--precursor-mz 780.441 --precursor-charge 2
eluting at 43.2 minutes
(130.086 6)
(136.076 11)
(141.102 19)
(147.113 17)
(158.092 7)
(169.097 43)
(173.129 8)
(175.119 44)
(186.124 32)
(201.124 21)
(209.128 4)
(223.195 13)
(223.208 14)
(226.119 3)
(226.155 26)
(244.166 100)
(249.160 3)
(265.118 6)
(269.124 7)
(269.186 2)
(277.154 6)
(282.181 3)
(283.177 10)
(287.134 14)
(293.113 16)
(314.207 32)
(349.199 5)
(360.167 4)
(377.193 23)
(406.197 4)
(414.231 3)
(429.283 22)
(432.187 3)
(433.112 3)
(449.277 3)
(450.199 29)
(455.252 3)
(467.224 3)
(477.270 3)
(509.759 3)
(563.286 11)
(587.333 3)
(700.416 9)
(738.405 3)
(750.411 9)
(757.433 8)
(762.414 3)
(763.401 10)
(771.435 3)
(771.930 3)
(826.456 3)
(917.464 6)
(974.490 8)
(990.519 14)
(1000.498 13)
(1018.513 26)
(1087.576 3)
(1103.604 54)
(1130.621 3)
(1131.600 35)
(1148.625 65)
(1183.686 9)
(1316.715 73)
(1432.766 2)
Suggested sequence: YGRPLLGC[+57.0215]TIK[+57.0215]PK
Confidence in the match: strong
Mods: carbamidomethylation on C8 and carbamidomethylation on K11
Calculated monoisotopic mass: 1558.8654 Da
Bonds covered: 9 of 12
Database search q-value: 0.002
Neutral mass: 1558.867 Da
Residues whose order the peaks leave open: Y1-R3, P4-L5
Identified fragments: 130.086 y1-NH3; 136.076 Y immonium; 147.113 y1; 226.155 y2-H2O; 244.166 y2; 349.199 a3; 360.167 b3-NH3; 377.193 b3; 429.283 y3; 509.759 b9 2+; 587.333 b5; 700.416 b6; 757.433 b7; 771.435 precursor-H2O 2+; 771.930 precursor-NH3 2+; 917.464 b8; 990.519 a9; 1000.498 b9-H2O; 1018.513 b9; 1103.604 a10; 1131.600 b10; 1183.686 y10; 1316.715 b11

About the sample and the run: Species sampled: Cajanus cajan. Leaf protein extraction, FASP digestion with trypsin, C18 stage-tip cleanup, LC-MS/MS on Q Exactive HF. Peptides were generated by digestion with trypsin. Measured on Q Exactive HF.